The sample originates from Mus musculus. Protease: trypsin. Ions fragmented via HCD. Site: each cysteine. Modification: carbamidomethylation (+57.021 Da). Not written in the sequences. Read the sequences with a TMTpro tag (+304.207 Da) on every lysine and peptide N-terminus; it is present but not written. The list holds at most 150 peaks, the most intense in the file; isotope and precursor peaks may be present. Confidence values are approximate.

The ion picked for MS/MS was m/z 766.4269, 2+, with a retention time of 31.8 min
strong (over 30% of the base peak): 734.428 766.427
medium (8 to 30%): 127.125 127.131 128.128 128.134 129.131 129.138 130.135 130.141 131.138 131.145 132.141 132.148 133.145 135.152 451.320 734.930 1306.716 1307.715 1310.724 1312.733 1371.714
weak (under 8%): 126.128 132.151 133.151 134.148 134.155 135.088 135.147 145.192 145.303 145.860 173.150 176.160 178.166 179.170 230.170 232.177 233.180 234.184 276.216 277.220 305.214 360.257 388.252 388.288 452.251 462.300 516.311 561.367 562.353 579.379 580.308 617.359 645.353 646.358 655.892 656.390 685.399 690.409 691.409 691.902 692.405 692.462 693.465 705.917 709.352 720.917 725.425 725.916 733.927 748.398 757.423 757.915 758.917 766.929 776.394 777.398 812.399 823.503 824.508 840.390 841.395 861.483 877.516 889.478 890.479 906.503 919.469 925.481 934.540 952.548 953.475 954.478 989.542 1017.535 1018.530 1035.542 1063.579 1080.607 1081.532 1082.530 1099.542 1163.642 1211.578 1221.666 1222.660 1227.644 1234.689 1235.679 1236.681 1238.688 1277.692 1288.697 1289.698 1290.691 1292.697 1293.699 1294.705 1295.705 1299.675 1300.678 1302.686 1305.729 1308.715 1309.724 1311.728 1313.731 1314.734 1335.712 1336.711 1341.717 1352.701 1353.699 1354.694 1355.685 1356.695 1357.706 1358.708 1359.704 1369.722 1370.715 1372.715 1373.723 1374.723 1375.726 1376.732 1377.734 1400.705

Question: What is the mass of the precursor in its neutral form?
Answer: The m/z less the proton mass (1.00728), all multiplied by 2, is 1530.839 Da.

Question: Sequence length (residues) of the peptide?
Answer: It has 7 residues.

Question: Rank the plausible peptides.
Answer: {"M(+15.99)QEMLQK": "99%"}

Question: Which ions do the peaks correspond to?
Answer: 126.128: reporter, 127.125: reporter, 127.131: reporter, 128.128: reporter, 128.134: reporter, 129.131: reporter, 129.138: reporter, 130.135: reporter, 130.141: reporter, 131.138: reporter, 131.145: reporter, 132.141: reporter, 132.148: reporter, 132.151: reporter, 133.145: reporter, 133.151: reporter, 134.148: reporter, 134.155: reporter, 135.147: reporter, 135.152: reporter, 305.214: whole tag, 451.320: y1, 452.251: b1, 516.311: b2-CH4SO, 561.367: y2-H2O, 562.353: y2-NH3, 579.379: y2, 580.308: b2, 645.353: b3-CH4SO, 646.358: b3-CH4SO isotope, 692.462: y3, 693.465: y3 isotope, 709.352: b3, 734.428: prec-CH4SO²⁺, 734.930: prec-CH4SO²⁺ isotope, 757.423: prec-H2O²⁺, 757.915: prec-NH3²⁺, 766.427: prec²⁺, 766.929: prec²⁺ isotope, 776.394: b4-CH4SO, 777.398: b4-CH4SO isotope, 812.399: a4, 823.503: y4, 824.508: y4 isotope, 840.390: b4, 841.395: b4 isotope, 889.478: b5-CH4SO, 890.479: b5-CH4SO isotope, 925.481: a5, 934.540: y5-H2O, 952.548: y5, 953.475: b5, 954.478: b5 isotope, 1017.535: b6-CH4SO, 1018.530: b6-CH4SO isotope, 1063.579: y6-NH3, 1080.607: y6, 1081.532: b6, 1082.530: b6 isotope